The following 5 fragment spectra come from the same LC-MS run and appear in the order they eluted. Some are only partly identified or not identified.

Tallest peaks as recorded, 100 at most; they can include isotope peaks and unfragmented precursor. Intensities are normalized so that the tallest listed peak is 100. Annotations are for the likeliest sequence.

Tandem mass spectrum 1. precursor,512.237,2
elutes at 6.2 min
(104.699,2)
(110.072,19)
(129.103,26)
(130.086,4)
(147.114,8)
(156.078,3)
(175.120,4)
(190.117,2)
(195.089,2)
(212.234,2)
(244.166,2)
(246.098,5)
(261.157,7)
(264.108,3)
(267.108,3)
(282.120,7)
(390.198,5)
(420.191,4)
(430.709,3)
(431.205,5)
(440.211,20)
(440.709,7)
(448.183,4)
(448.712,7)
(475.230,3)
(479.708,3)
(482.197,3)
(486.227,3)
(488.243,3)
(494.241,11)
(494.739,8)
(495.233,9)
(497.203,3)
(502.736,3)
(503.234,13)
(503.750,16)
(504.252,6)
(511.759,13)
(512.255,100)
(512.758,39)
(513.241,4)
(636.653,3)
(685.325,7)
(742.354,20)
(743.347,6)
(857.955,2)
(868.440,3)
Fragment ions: no assignments
Peptide: no confident match

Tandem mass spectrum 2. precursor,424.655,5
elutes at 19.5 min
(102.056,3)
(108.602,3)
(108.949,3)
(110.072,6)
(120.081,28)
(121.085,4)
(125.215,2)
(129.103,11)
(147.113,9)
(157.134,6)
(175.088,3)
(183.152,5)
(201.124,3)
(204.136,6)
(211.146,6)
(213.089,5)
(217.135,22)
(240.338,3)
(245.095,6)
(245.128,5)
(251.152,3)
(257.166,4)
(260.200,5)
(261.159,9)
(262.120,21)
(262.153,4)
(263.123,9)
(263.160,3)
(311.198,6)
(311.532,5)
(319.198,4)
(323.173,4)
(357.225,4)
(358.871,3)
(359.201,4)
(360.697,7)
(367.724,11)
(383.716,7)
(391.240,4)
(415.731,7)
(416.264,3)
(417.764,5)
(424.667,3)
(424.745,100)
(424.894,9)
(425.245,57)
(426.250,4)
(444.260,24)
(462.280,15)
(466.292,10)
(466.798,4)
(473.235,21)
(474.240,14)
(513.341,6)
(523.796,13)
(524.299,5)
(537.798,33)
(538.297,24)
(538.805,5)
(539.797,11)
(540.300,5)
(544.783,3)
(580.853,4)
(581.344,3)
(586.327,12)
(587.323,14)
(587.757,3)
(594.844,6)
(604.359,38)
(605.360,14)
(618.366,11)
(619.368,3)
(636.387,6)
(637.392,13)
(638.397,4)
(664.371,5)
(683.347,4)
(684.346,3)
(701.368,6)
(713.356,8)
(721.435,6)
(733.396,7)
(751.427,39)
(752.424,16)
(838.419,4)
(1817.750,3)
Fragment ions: no assignments
Peptide: none found

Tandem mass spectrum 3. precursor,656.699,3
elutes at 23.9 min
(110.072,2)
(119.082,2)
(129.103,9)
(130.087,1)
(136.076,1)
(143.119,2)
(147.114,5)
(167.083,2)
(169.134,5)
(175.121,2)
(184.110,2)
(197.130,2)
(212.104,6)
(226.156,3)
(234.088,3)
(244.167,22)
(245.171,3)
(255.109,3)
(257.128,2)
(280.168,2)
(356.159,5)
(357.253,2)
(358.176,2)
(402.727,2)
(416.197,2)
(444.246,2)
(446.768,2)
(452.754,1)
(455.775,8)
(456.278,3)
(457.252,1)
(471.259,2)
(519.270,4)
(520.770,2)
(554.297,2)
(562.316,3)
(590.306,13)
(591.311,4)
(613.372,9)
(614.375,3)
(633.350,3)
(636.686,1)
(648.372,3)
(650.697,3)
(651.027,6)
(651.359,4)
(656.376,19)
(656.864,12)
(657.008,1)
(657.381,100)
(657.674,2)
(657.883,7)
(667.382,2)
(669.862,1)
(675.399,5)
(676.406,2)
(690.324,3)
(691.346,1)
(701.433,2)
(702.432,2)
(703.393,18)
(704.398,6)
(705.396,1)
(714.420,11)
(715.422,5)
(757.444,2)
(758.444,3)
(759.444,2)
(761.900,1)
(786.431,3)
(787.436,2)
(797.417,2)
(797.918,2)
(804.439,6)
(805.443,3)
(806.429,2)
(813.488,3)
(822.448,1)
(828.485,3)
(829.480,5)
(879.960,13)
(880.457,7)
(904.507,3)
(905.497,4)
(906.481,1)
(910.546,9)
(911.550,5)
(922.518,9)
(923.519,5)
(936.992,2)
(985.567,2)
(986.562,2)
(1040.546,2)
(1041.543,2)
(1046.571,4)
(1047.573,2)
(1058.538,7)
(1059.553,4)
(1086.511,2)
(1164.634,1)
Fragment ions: no assignments
Peptide: no confident match

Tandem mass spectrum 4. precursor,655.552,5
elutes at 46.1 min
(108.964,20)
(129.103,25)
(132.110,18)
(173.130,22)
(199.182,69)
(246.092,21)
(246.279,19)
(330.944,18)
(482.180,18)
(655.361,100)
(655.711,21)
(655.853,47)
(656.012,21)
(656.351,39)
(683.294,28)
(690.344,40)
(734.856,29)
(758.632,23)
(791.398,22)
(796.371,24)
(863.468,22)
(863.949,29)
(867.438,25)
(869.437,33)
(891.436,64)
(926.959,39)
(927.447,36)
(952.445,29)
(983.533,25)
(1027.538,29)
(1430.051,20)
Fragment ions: no assignments
Peptide: no reliable match

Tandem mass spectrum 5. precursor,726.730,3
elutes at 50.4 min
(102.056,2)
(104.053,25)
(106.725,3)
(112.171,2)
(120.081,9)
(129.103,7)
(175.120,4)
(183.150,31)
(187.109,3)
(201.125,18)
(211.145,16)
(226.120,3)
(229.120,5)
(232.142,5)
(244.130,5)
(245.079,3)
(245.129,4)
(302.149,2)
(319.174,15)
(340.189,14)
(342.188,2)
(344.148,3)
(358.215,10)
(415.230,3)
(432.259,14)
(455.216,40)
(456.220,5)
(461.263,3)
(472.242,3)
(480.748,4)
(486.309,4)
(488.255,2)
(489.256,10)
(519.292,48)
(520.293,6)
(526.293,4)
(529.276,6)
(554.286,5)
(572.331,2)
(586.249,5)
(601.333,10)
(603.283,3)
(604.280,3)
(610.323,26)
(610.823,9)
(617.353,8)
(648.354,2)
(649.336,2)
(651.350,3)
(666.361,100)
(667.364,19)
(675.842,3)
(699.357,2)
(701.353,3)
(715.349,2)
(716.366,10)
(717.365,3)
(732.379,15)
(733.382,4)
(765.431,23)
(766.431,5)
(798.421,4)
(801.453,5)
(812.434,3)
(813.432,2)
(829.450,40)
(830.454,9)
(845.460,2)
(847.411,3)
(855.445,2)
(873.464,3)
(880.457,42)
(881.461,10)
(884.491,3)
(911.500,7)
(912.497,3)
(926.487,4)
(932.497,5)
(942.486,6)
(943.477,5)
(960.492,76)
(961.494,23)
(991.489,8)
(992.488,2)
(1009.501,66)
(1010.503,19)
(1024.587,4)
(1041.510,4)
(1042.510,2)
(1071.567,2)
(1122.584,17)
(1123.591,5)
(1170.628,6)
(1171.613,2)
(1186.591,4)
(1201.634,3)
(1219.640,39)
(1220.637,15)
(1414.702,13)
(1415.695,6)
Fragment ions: 120.081: immonium F, 911.500: b9, 175.120: y1, 1041.510: y8, 798.421: y6, 1024.587: b10, 926.487: y7, 651.350: y5, 912.497: b9 M+1, 812.434: b8, 1042.510: y8 M+1, 102.056: immonium E, 699.357: b7, 813.432: b8 M+1
Peptide: AEIGRGDLVILDQFIDFTR
Reliability: very likely, 90%
Alternatives: none
Monoisotopic mass: 2177.1481 Da
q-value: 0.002
Protein match: Purine nucleoside phosphorylase (mtnP, A0A4P6HMP7)

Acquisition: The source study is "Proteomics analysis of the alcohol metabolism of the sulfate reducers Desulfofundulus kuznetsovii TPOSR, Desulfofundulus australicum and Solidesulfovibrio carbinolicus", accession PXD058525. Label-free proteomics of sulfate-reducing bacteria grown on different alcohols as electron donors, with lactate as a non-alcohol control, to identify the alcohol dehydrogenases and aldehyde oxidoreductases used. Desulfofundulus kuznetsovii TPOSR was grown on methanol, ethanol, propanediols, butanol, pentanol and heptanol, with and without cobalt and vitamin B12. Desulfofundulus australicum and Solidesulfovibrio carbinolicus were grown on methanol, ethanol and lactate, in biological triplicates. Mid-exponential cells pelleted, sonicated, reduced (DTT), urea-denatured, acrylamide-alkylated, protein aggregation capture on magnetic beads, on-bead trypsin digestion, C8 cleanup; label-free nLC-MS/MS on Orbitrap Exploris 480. The sample: material: cells; genotype: wild type; treatment: electron donor: methanol; dose: 20 mM; medium: sulfate basal medium with cobalt and vitamin B12; time: mid-exponential phase. Digest: trypsin. Spectra were recorded on Orbitrap Exploris 480 using HCD fragmentation.